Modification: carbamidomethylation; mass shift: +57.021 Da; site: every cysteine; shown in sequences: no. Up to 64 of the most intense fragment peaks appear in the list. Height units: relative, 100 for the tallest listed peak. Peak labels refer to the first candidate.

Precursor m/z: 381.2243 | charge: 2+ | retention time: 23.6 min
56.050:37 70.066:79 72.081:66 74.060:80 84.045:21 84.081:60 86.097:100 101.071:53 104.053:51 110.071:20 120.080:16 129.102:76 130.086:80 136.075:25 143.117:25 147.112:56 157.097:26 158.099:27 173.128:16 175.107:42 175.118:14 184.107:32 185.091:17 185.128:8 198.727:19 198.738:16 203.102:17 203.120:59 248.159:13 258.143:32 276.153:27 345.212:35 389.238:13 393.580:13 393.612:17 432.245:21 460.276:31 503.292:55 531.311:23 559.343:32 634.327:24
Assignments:
147.112	y1
276.153	y2
389.238	y3
460.276	y4
559.343	y5
203.102	b2
129.102	y1-H2O
130.086	y1-NH3
258.143	y2-H2O
185.091	b2-H2O
74.060	a1
175.107	a2
185.128	internal AI
72.081	imm V
84.045	imm E-H2O
84.081	imm K-NH3
86.097	imm L/I
Match: TTVAIEK - 0.98
Modifications: none
Molecular formula: C33H60N8O12
Calculated mass: 760.4331 Da
Intensity explained: 51%
Backbone bonds with an ion: 5 of 6
Measured neutral mass: 760.434 Da
Residues the ladder does not order: none

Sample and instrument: Biological source: Bos taurus. Recorded for this sample: strain: TBL20 (BL20 infected with Theileria annulata Hissar); material: extracellular vesicles from culture supernatant; treatment: Theileria annulata infection; time: 12 hours conditioning; medium: RPMI with 20% EV-depleted fetal calf serum; extract: ultracentrifugation EV pellet, tryptic digest. Enzyme: trypsin. What were the spectra measured on? Q Exactive.